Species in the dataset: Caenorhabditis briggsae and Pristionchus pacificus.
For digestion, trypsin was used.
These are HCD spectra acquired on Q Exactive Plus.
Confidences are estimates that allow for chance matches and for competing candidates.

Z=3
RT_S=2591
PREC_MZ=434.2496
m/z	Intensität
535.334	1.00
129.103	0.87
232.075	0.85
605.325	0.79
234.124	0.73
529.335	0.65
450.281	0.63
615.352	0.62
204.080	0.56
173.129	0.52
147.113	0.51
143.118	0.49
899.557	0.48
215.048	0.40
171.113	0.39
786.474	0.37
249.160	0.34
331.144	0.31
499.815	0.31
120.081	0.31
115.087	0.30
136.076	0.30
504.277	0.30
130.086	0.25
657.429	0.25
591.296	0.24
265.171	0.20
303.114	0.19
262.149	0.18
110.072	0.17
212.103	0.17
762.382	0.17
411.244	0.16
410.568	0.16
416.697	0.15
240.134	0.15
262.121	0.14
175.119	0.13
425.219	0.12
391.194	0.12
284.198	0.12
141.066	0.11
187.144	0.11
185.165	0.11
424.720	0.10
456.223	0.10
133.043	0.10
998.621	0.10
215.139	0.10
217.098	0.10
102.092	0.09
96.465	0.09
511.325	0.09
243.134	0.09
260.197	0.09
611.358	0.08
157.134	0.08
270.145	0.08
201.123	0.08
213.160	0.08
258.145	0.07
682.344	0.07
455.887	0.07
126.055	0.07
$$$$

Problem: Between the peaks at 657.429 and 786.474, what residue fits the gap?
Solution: A difference of 129.045 is observed; it matches glutamate (E), residue mass 129.043.

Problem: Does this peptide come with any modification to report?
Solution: Yes, it carries carbamidomethylation on C2.

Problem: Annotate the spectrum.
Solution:
y1-H2O 129.103
y1-NH3 130.086
immonium C(cam) 133.043
int AV-CO 143.118
y1 147.113
int AV 171.113
int VL-CO 185.165
int TI-CO 187.144
a2 204.080
int VL 213.160
int TI 215.139
b2 232.075
int EK-H2O 240.134
int LE 243.134
int EK 258.145
y2 260.197
y5++ 265.171
int PAT 270.145
int AVL 284.198
b3 303.114
int C[Carbamidomethyl]AV 331.144
y11+++ 410.568
y8++ 450.281
y9++ 499.815
y5-H2O 511.325
y5 529.335
y10++ 535.334
y11++ 615.352
y6 657.429
y7 786.474
y8 899.557
y9 998.621

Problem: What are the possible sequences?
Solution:
* AC[Carbamidomethyl]AVLEKPATIK (confidence 0.99)